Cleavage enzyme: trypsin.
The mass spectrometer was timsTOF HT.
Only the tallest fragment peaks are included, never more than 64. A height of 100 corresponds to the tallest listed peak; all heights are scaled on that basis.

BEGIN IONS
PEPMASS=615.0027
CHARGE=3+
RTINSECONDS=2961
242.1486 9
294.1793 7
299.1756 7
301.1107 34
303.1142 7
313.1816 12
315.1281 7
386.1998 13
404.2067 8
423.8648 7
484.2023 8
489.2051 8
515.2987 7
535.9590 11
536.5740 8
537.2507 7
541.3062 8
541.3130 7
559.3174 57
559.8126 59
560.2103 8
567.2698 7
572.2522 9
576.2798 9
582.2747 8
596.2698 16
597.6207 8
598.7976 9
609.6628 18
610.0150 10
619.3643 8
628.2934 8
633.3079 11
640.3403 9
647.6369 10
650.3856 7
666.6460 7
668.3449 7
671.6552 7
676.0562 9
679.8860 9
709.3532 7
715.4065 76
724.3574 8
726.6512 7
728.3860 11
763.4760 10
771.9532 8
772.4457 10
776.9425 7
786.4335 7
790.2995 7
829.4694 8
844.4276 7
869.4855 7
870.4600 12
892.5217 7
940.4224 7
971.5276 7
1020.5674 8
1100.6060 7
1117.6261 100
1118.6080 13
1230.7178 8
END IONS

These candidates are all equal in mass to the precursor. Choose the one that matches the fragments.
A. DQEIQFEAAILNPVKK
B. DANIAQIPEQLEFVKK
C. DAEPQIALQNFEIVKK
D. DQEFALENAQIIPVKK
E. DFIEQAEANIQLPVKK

B, peptide DANIAQIPEQLEFVKK. Matched b and y ions per candidate: 0 for A, 10 for B, 1 for C, 0 for D and 0 for E.

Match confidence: 99%
Assigned peaks: 650.3856 [y5] | 763.4760 [y6] | 1020.5674 [y8] | 1117.6261 [y9] | 559.3174 [y9^2+] | 1230.7178 [y10] | 679.8860 [y11^2+] | 715.4065 [y12^2+] | 771.9532 [y13^2+] | 301.1107 [b3] | 1100.6060 [y9-NH3] | 596.2698 [b6-NH3] | 709.3532 [b7-NH3] | 242.1486 [internal QI]